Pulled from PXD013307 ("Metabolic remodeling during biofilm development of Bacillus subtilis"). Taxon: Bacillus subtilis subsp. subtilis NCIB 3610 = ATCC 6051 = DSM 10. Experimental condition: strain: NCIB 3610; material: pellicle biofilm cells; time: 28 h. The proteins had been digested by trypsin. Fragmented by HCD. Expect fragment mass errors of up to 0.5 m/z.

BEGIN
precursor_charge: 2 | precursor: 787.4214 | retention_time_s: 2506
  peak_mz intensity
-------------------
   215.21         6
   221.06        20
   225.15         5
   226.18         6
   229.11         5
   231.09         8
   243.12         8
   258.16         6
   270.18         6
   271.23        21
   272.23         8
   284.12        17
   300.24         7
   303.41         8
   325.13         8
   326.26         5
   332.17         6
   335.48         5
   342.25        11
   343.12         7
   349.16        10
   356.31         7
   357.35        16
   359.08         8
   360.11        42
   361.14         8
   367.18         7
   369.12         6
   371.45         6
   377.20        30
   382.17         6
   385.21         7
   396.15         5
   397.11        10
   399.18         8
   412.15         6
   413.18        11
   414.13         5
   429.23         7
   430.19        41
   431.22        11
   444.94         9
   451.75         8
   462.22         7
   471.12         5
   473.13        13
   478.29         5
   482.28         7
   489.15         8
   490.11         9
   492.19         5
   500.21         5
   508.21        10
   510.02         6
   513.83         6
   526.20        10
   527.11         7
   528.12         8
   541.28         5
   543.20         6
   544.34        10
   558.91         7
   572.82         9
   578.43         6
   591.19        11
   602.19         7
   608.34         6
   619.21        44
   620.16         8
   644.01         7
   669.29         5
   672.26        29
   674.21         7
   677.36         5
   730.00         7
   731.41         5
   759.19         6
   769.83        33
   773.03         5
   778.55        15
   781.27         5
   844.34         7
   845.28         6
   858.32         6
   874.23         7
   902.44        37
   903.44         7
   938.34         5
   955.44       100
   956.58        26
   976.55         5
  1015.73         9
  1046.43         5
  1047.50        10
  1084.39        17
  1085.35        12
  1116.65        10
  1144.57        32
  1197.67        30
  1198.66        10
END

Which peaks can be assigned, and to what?
430.19 (y4), 672.26 (y6), 858.32 (y8), 955.44 (y9), 1084.39 (y10), 1197.67 (y11), 221.06 (b2), 377.20 (b3), 490.11 (b4), 619.21 (b5), 902.44 (b8), 508.21 (b9²⁺), 1144.57 (b10), 572.82 (b10²⁺), 270.18 (y2-H2O), 342.25 (y3-NH3), 413.18 (y4-NH3), 541.28 (y5-H2O), 360.11 (b3-NH3), 473.13 (b4-NH3), 602.19 (b5-NH3), 349.16 (a3), 462.22 (a4), 591.19 (a5), 778.55 (precursor-H2O²⁺), 361.14 (b3-NH3 13C), 431.22 (y4 13C), 620.16 (b5 13C), 903.44 (b8 13C), 956.58 (y9 13C), 1085.35 (y10 13C), 1198.66 (y11 13C)

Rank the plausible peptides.
GYRIEPGEIEAALR
Reliability: almost certain

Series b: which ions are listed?
b2, b3, b4, b5, b8, b9 and b10.

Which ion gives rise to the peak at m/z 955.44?
Peak at m/z 955.44, assigned y9: the last 9 residues (PGEIEAALR), charge 1+.

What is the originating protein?
Plipastatin synthase subunit A (ppsA, P39845), residues 865 to 878 (other genes whose proteins hold it: 2).

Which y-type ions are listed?
y4, y6, y8, y9, y10 and y11.